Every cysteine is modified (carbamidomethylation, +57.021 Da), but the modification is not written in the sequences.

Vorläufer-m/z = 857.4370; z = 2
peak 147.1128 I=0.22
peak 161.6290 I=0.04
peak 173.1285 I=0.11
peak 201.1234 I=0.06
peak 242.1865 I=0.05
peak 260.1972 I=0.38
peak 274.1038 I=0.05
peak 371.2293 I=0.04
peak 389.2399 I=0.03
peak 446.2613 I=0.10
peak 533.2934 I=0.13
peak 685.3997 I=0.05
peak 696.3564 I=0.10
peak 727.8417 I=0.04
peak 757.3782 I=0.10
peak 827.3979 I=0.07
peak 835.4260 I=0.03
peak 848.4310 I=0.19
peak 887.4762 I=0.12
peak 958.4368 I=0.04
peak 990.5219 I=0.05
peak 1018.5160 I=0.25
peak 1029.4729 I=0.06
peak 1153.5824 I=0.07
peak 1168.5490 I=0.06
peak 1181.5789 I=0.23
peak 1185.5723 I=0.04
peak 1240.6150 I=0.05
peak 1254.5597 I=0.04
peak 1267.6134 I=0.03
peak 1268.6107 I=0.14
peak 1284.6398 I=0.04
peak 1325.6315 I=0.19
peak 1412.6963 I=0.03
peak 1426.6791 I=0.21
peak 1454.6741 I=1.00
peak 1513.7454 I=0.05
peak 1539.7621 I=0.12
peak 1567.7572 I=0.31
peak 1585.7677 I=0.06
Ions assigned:
147.1128	y1
260.1972	y2
389.2399	y3
446.2613	y4
533.2934	y5
696.3564	y6
827.3979	y7
958.4368	y8
1029.4729	y9
1185.5723	y10
1284.6398	y11
1412.6963	y12
1513.7454	y13
757.3782	y13++
201.1234	b2
685.3997	b6
887.4762	b8
1018.5160	b9
1181.5789	b10
1268.6107	b11
1325.6315	b12
1454.6741	b13
727.8417	b13++
1567.7572	b14
242.1865	y2-H2O
371.2293	y3-H2O
1168.5490	y10-NH3
1267.6134	y11-NH3
173.1285	a2
990.5219	a9
1153.5824	a10
1240.6150	a11
1426.6791	a13
1539.7621	a14
848.4310	prec-H2O++
274.1038	internal SGE
Candidate: SLTQVRAMMYSGELK (0.99)
PTMs: none
Formula: C73H124N20O23S2
Precursor mass error: +0.3 ppm
Explained intensity: 97%
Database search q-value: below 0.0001
Stretches of unproven order: S1-L2

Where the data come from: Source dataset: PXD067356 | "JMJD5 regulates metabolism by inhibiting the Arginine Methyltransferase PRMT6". Species in the dataset: Homo sapiens and Mus musculus. Conditions of this sample: genotype: JMJD5 catalytically dead mutant. Digestion: trypsin. The instrument was Orbitrap Fusion Lumos, and the fragmentation method was HCD.